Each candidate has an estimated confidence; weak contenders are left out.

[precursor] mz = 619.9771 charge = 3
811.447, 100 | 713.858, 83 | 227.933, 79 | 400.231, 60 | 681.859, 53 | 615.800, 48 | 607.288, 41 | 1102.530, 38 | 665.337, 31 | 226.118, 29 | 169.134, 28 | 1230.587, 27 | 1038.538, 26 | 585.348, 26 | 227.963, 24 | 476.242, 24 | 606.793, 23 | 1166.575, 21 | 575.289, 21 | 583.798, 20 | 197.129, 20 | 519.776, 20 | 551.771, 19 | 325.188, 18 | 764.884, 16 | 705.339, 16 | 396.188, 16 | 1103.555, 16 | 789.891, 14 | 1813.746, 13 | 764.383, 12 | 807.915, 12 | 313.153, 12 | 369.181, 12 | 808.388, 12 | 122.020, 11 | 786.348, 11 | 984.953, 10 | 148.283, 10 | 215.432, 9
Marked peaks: y(3) at 400.231, y(5) at 585.348, y(7) at 811.447, y(10) at 1102.530, y(10) 2+ at 551.771, y(11) at 1230.587, y(11) 2+ at 615.800, y(12) 2+ at 665.337, y(13) 2+ at 713.858, y(14) 2+ at 764.383, y(15) 2+ at 807.915, y(10)-CH4SO at 1038.538, y(11)-CH4SO 2+ at 583.798, y(11)-H2O 2+ at 606.793, y(11)-NH3 2+ at 607.288, y(13)-CH4SO 2+ at 681.859, y(13)-NH3 2+ at 705.339, b(3)-H2O at 226.118, b(4)-H2O at 313.153, internal PV-CO at 169.134, internal PV at 197.129, internal PVQ at 325.188, y(14) 2+ isotope at 764.884
Best hit: GSVSTPVQGSM[Oxidation]PEGKPQR
Posterior probability: 0.99
Modifications: oxidation on M11; Calculated monoisotopic mass: 1856.9051 Da; Error: +2.4 ppm; Share of listed intensity explained: 70%; Bond coverage: 9 of 17; Neutral mass: 1856.909 Da

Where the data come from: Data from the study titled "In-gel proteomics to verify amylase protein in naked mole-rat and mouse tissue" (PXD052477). Species listed for the study: Mus musculus and Heterocephalus glaber. Enzymatic digestion was performed using trypsin. Instrument = Orbitrap Exploris 480; fragmentation = HCD.